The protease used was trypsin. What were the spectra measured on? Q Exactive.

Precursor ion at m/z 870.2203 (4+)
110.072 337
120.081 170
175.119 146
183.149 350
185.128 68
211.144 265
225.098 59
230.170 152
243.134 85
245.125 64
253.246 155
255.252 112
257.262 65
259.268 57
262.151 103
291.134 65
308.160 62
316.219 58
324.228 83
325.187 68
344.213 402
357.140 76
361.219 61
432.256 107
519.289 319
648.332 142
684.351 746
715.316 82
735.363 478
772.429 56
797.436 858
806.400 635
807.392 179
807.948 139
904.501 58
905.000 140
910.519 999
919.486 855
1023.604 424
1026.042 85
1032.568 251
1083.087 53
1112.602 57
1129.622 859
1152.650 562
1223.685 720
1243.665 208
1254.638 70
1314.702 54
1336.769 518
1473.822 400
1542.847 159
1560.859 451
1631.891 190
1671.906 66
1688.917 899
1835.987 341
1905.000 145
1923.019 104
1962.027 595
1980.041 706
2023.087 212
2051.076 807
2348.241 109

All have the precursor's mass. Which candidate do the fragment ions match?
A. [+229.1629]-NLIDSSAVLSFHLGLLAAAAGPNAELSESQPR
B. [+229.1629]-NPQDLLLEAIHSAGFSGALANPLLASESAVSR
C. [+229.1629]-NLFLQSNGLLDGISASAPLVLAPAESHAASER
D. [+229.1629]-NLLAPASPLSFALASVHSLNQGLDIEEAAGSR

B.

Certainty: 99%
Peak labels: 110.072: imm H, 120.081: imm F, 175.119: y1, 183.149: internal PL-CO, 185.128: internal AI, 211.144: internal PL, 225.098: internal HS, 230.170: tag ion, 243.134: internal LE, 245.125: y2-NH3, 262.151: y2, 316.219: a1, 324.228: internal PLL, 325.187: internal NPL, 344.213: b1, 361.219: y3, 432.256: y4, 519.289: y5, 648.332: y6, 684.351: b4, 735.363: y7, 797.436: b5, 806.400: y8, 910.519: b6, 919.486: y9, 1023.604: b7, 1026.042: b18²⁺, 1032.568: y10, 1112.602: y11-NH3, 1129.622: y11, 1152.650: b8, 1223.685: b9, 1243.665: y12, 1314.702: y13, 1336.769: b10, 1473.822: b11, 1542.847: b12-H2O, 1560.859: b12, 1631.891: b13, 1688.917: b14, 1835.987: b15, 1905.000: b16-H2O, 1923.019: b16, 1962.027: b17-H2O, 1980.041: b17, 2023.087: a18, 2051.076: b18